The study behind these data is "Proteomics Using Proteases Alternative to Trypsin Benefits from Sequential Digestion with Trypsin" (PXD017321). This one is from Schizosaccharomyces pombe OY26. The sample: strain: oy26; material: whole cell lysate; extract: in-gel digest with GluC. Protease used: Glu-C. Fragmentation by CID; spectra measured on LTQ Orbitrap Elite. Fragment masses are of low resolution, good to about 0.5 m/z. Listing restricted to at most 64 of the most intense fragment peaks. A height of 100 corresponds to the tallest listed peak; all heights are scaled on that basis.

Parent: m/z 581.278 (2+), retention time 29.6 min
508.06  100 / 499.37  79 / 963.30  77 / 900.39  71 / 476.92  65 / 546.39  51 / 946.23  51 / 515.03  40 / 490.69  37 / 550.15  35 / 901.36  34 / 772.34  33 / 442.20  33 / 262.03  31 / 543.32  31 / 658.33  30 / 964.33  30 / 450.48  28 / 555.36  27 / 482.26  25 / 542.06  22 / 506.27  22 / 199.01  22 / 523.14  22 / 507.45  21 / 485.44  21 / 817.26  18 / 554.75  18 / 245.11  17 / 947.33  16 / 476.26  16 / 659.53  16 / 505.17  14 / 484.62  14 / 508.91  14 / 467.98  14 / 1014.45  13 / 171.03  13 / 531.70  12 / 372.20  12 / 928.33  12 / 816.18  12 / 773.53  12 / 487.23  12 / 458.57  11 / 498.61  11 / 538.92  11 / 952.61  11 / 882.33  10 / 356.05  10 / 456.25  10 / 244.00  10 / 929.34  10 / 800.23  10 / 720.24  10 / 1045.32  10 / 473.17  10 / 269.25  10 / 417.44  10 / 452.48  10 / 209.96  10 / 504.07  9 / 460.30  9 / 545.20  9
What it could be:
  VVSRTDNQNE [99%]
PTMs: none
Molecular formula: C45H76N16O20
Intensity explained: 34%
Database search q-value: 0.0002
From protein: Protein hob1 (hob1, O74352)
Protein positions: 436-445
Residues the ladder does not order: S3-R4
Annotated peaks: a2 171.03, b2 199.01, y2-H2O 244.00, y2 262.03, b4 442.20, y8^2 482.26, y4 504.07, y9^2 531.70, b5 543.32, b6 658.33, y6 720.24, b7 772.34, b7 isotope 773.53, b8-H2O 882.33, b8 900.39, b8 isotope 901.36, y8 963.30, y8 isotope 964.33, b9 1014.45